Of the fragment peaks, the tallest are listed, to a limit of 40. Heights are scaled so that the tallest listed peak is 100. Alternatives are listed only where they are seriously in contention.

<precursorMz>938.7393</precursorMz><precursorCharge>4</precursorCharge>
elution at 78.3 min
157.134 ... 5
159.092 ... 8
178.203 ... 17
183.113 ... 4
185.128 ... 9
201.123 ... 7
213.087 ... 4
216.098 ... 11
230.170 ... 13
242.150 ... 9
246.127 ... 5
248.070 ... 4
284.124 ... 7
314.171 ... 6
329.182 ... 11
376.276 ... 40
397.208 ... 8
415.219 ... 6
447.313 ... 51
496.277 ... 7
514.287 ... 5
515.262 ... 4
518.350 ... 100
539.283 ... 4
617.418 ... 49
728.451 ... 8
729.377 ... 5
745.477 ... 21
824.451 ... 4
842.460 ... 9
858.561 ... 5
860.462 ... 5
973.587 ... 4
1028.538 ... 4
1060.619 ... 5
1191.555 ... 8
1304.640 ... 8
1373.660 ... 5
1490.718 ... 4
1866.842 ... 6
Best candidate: LAETVSQLWPALQELAHC(+57.02)GNLSC(+57.02)LSDLQVAAK(+229.16) (very high)
Theoretical neutral mass: 3750.9276 Da
Share of listed intensity explained: 86%
Observed mass: 3750.928 Da
Order taken from the database: L1-A2, S6-Q7, P10-G19, N20-L24
Assignments:
518.350,y3
447.313,y2
617.418,y4
376.276,y1
745.477,y5
230.170,cleaved tag
216.098,int(SQ)
329.182,int(SQL)
185.128,b2
842.460,b8
242.150,int(QL)
728.451,y5-NH3
397.208,b4-H2O
159.092,imm W
201.123,int(TV)
496.277,b5-H2O
314.171,b3
415.219,b4
729.377,b7
514.287,b5
157.134,a2
1060.619,y8
858.561,y6
515.262,int(SQLW)
248.070,int(SC(+57.02))
183.113,int(TV-H2O)
539.283,int(PALQE)
973.587,y7
1028.538,b9
824.451,y13++

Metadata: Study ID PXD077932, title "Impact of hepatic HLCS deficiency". The sample derives from Mus musculus. Recorded for this sample: run type: fraction series; material: liver; genotype: Hlcs floxed; time: 24 h fasted; tmt mix: eGFP-injected control and iCre-injected Hlcs liver knockout; fraction: 11. Digestion protease: trypsin. Mass spectrometer: Orbitrap Fusion Lumos. Fragmentation method: HCD.